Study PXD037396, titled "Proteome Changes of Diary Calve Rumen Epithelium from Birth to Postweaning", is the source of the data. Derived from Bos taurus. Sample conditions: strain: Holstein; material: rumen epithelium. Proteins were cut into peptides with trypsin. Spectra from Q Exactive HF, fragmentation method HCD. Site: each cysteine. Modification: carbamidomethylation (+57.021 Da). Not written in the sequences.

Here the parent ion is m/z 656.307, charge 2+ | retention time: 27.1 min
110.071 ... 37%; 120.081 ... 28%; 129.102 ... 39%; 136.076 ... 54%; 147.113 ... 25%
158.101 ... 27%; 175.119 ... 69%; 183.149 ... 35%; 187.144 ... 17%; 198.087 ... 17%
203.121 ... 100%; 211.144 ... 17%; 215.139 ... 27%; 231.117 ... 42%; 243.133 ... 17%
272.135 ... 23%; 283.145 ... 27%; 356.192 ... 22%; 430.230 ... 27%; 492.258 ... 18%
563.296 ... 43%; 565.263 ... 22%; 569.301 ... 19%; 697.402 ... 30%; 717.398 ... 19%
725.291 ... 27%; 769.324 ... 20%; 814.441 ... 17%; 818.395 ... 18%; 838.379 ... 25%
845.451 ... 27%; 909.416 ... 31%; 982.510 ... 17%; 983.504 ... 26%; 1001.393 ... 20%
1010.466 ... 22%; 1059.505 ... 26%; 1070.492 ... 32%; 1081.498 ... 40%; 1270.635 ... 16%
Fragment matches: [(147.113, "y1 +K"), (565.263, "y5"), (725.291, "y6 +C"), (838.379, "y7 +L"), (909.416, "y8 +A"), (1010.466, "y9 +T"), (1081.498, "y10 +A"), (231.117, "b2 +MV"), (129.102, "y1-H2O"), (203.121, "a2")]
Proposed peptide: MVATALCGTEMK, probability 0.99
Molecular formula: C53H94N14O18S3; Calculated mass: 1310.6033 Da; Intensity explained: 32%; Bond coverage: 7 of 11; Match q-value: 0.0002; Protein: Alcohol dehydrogenase 6 (class V) (ADH6, A0ABI0P400); Protein's organism: Bos taurus